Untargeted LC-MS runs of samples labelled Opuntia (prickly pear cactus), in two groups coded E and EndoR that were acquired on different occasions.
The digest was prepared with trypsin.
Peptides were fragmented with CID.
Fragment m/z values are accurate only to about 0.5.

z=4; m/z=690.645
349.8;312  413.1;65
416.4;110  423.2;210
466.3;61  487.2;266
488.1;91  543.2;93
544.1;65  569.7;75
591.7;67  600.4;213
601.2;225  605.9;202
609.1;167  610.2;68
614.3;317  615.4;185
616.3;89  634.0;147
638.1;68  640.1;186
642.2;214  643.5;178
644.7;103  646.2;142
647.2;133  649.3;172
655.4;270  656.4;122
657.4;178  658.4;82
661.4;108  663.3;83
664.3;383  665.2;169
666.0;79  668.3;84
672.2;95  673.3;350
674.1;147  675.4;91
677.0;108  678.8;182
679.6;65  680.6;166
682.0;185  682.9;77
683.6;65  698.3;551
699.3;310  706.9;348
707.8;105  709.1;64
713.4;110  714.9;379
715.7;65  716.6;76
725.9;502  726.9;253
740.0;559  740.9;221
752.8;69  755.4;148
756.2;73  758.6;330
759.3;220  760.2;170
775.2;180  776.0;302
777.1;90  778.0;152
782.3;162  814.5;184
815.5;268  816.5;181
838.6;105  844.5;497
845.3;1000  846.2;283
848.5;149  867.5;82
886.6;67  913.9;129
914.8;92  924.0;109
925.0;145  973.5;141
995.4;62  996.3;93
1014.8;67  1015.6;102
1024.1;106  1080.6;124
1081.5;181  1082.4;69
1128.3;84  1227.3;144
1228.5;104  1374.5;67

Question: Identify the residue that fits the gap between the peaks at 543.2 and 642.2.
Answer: A difference of 99.0 is observed; it matches valine (V), residue mass 99.1.

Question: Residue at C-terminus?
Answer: That is lysine (K).

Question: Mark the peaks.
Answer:
* 416.4 = y4
* 487.2 = y5 +A
* 600.4 = y6 +L
* 713.4 = y7 +L
* 814.5 = y8 +T
* 725.9 = y14^2+
* 776.0 = y15^2+ +V
* 995.4 = y19^2+
* 664.3 = y19^3+
* 706.9 = y20^3+ +K
* 740.0 = y21^3+ +V
* 844.5 = y24^3+ +SNL
* 543.2 = b5
* 642.2 = b6 +V
* 605.9 = b11^2+
* 655.4 = b12^2+ +V
* 924.0 = b17^2+
* 973.5 = b18^2+ +V
* 1024.1 = b19^2+ +T
* 758.6 = b21^3+ +LL
* 413.1 = b4-17
* 867.5 = b16^2+ or b8
* 1080.6 = b20^2+ or b10-17
* 488.1 = y5 isotope

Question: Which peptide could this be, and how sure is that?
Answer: DLSNLVKPDDIVASEHLVTLLAVVAK - 99%